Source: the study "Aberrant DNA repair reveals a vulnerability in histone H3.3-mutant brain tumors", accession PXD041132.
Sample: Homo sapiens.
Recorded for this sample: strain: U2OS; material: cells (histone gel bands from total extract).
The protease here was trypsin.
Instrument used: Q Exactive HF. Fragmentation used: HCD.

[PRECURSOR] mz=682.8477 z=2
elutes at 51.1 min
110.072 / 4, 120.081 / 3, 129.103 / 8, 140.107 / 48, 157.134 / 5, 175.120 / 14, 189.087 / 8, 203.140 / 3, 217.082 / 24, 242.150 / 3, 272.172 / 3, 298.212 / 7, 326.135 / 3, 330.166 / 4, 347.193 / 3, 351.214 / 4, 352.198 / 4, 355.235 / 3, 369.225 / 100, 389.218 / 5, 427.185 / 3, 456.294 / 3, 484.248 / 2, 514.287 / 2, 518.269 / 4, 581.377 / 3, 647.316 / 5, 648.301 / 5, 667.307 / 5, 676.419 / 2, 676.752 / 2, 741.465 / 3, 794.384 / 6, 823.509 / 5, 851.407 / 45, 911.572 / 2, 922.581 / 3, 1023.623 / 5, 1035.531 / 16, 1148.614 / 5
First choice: SEIK[Propionyl]GFYDPPR
Reliability: good
Bond coverage: 9 of 10
Matched peaks: {"y3": 369.225, "y7": 851.407, "b2": 217.082, "y8": 1035.531, "y1": 175.120, "a2": 189.087, "int(IK[Propionyl])": 298.212, "y6": 794.384, "y5": 647.316, "y9": 1148.614, "int(K[Propionyl]GF)": 389.218, "b3": 330.166, "y3-18": 351.214, "y8^2": 518.269, "y3-17": 352.198, "int(K[Propionyl]G)": 242.150, "y2": 272.172, "int(IK[Propionyl]G)": 355.235, "imm F": 120.081, "b4": 514.287, "y4": 484.248}